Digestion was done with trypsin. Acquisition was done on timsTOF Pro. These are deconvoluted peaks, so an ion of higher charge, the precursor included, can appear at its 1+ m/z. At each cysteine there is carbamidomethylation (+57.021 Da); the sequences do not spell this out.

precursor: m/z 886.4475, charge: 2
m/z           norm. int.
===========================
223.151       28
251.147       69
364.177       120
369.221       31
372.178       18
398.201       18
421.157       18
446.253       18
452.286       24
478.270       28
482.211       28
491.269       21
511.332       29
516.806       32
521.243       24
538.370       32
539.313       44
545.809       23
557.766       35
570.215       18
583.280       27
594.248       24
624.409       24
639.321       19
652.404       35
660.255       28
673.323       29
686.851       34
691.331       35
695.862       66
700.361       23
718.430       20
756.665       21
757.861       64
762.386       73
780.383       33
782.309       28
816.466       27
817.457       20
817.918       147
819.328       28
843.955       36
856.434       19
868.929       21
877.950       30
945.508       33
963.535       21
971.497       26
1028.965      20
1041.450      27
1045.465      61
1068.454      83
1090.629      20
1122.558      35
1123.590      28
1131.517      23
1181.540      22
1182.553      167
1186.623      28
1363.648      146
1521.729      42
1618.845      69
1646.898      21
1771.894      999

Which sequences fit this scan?
HIMGFSHEEILSMLK [confident]

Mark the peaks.
precursor at 1771.89, y14++ at 817.92, b12-H2O at 1363.65, b3-H2O at 364.18, b9 at 1068.45, b2 at 251.15, y12++ at 695.86, y13 at 1521.73, b12++ at 691.33, y12-H2O++ at 686.85, y8-NH3 at 945.51, precursor-NH3++ at 877.95, b6 at 673.32, y10 at 1186.62, y4 at 478.27, a2 at 223.15, y7-NH3 at 816.47, b10 at 1181.54, internal EEI at 372.18

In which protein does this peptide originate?
Myosin-10 (MYH10, P35580), residues 334 to 348.

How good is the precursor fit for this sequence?
Against the calculated m/z of 886.4471, the error is +0.4 ppm.

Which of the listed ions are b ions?
b2, b6, b9, b10 and b12.